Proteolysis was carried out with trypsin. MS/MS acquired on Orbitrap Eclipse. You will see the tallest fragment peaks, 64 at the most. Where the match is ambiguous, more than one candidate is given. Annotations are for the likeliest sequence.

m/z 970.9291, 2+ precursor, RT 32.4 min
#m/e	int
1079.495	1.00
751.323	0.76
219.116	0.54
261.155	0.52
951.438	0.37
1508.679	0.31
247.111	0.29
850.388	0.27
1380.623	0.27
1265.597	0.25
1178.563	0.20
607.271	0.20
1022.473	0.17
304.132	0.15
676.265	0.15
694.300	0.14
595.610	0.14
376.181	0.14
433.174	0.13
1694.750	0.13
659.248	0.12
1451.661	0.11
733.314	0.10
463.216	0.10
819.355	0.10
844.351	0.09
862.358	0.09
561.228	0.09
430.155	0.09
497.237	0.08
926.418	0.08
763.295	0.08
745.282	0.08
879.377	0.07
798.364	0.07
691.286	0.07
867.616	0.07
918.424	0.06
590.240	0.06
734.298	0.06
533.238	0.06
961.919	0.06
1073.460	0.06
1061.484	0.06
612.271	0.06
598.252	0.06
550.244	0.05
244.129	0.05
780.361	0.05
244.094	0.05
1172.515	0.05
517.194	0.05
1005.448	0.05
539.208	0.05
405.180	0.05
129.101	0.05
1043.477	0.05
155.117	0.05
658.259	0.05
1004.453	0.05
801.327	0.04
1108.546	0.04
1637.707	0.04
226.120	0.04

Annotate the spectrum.
1079.495 y12
751.323 y8
219.116 a2
261.155 y2
951.438 y10
1508.679 y17
247.111 b2
850.388 y9
1380.623 y15
1265.597 y14
1178.563 y13
607.271 y6
1022.473 y11
304.132 b3
676.265 b7
694.300 y7
376.181 y3
433.174 b4
1694.750 y19
1451.661 y16
733.314 y8-H2O
463.216 y4
844.351 b9-H2O
862.358 b9
561.228 b6
497.237 b6-CH4SO
926.418 b11-CH4SO
763.295 b8
745.282 b8-H2O
798.364 b9-CH4SO
590.240 y6-NH3
734.298 y8-NH3
533.238 a6
961.919 prec-H2O²⁺
1073.460 b12-H2O
1061.484 y12-H2O
550.244 y5
244.129 y2-NH3
244.094 internal-GEG
1172.515 b13-H2O
1005.448 y11-NH3
405.180 a4
129.101 y1-H2O
1004.453 y11-H2O
1637.707 y18

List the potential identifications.
M[Oxidation]VGEGADSVGATVGSGSSN[Deamidated]NK (0.98)

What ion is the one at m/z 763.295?
Ion b8 is the peak at m/z 763.295: the first 8 residues (MVGEGADS), charge 1+.

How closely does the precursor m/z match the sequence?
That is an error of +0.4 ppm, since the calculated m/z is 970.9287.